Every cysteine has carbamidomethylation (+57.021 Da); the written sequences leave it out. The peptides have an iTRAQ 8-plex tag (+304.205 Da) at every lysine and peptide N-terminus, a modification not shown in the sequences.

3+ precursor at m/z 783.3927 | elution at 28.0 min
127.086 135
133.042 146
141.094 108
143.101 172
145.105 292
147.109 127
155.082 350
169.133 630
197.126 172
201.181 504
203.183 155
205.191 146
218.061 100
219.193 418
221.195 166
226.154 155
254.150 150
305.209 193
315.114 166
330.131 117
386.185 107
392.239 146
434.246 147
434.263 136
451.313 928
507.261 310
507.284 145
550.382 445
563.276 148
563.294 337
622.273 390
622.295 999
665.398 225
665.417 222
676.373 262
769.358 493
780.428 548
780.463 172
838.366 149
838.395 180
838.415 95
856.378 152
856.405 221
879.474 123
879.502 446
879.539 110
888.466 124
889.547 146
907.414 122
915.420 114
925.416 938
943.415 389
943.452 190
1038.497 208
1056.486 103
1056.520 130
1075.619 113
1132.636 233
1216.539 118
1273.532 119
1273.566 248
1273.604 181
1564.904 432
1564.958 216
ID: SDDFSSLCGPVVDDVK [0.99]
PTMs: only the fixed ones
Calculated monoisotopic mass: 2347.1827 Da
Mass error: -11.2 ppm
Share of listed intensity explained: 55%
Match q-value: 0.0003
Residues the ladder does not order: P10-V11
Peak identities:
ion	m/z
int GP-CO	127.086
C(cam) immonium	133.042
int GP	155.082
int PV-CO	169.133
int PV	197.126
cleaved tag	305.209
b1	392.239
y1	451.313
b2	507.261
y2	550.382
b3	622.295
y3	665.417
b4	769.358
y4	780.428
b5-H2O	838.395
b5	856.405
y5	879.502
b6-H2O	925.416
b6	943.415
b7-H2O	1038.497
b7	1056.520
y7	1075.619
y8	1132.636
b8	1216.539
b9	1273.566

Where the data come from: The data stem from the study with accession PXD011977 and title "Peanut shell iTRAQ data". This one is from Arachis hypogaea. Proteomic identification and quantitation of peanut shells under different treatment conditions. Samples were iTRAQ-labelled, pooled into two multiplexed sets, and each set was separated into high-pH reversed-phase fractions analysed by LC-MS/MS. Experimental condition: run type: fraction series; material: shell; extract: high-pH reversed-phase peptide fraction; itraq channels: mixed treatment conditions. Digestion of the proteins employed trypsin. MS used: TripleTOF 5600.